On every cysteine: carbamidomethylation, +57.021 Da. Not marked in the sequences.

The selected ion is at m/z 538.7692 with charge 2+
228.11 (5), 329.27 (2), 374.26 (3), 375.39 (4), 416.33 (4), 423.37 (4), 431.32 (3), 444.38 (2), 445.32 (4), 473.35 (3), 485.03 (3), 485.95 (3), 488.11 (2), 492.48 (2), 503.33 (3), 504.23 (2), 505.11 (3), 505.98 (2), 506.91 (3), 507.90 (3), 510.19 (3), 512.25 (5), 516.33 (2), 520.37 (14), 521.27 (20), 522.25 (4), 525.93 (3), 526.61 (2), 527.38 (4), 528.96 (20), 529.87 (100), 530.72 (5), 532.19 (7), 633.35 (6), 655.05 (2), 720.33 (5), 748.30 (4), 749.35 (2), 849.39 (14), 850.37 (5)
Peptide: INTDTSAAQR, very high, 99%
PTMs: none
Monoisotopic mass: 1075.5258 Da
Error: -1.8 ppm
Bonds covered: 6 of 9
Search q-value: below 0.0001
Observed mass: 1075.524 Da
Stretches of unproven order: I1-N2, A8-R10
Fragment assignments: 228.11 b2 | 329.27 b3 | 374.26 y3 | 445.32 y4 | 529.87 precursor-H2O++ | 532.19 y5 | 633.35 y6 | 748.30 y7 | 749.35 y7 isotope | 849.39 y8 | 850.37 y8 isotope

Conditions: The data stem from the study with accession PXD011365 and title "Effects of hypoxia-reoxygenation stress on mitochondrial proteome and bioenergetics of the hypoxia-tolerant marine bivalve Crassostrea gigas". Source species: Magallana gigas. Experimental condition: material: gill mitochondria; extract: phosphoprotein-enriched mitochondrial proteins. The proteins were cleaved with trypsin. Method used for fragmentation: CID. Fragment m/z values are accurate only to about 0.5.